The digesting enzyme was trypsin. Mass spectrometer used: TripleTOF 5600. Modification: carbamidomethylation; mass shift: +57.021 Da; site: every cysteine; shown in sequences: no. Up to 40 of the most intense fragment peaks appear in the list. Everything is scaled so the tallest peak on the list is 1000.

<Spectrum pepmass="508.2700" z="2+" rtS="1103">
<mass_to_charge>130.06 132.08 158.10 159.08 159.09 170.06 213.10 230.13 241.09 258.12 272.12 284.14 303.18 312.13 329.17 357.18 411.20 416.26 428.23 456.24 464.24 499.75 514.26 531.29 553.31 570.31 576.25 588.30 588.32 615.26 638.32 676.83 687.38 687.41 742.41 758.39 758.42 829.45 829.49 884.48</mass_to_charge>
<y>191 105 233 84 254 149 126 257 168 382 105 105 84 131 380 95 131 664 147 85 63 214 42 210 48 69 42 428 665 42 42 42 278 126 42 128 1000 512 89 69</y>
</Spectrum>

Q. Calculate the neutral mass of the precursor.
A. Neutral mass: 1014.525 Da; formula: (m/z − 1.00728) × 2.

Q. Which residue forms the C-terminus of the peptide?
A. That is arginine (R).

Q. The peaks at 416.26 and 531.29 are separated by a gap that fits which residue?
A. The spacing of 115.03 matches aspartate (D), whose residue mass is 115.03.

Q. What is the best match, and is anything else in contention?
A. WAAVGDALGR (0.99)

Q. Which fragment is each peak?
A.
y(4)	416.26
y(5)	531.29
y(6)	588.32
y(7)	687.38
y(8)	758.42
y(9)	829.45
b(2)	258.12
b(3)	329.17
b(4)	428.23
y(5)-NH3	514.26
y(6)-H2O	570.31
a(2)	230.13
parent-NH3++	499.75
int(VGD)	272.12
int(GDAL)	357.18
imm W	159.09